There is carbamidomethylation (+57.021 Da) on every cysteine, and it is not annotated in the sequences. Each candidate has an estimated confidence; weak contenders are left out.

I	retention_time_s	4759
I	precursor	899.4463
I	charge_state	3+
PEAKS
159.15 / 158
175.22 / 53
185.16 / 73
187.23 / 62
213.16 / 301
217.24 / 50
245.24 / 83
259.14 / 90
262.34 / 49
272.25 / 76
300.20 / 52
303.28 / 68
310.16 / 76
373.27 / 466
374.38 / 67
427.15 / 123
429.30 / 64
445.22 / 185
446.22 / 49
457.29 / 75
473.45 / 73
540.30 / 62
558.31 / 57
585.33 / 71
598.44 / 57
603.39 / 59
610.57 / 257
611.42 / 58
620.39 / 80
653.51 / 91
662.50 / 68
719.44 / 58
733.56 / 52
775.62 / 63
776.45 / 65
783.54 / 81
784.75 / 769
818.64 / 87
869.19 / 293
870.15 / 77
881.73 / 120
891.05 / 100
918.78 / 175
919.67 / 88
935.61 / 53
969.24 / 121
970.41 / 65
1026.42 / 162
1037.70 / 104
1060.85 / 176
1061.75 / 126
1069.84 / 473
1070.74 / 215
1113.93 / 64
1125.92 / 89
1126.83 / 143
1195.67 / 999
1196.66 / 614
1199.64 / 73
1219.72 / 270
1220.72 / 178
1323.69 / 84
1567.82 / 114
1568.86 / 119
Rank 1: EEWISN(deam)TVTAVM(ox)VPPHIDGSEIVR
ID confidence: 0.45
Assignments: imm W = 159.15, y1 = 175.22, b2 = 259.14, b3-H2O = 427.15, b3 = 445.22, b3 13C = 446.22, b4 = 558.31, y5-H2O = 585.33, y5 = 603.39, y11++ = 610.57, y13++ = 733.56, y7 = 775.62, y15++ = 818.64, y16++ = 869.19, y17++ = 918.78, y18++ = 969.24, y19++ = 1026.42, y20++ = 1069.84, y21++ = 1126.83, y11 = 1219.72, y11 13C = 1220.72

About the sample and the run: Sample source (organism): Arabidopsis thaliana. The sample: material: seedlings; time: 10 days old. The protease used was trypsin. Run on Orbitrap Fusion. Fragment masses are of low resolution, good to about 0.5 m/z.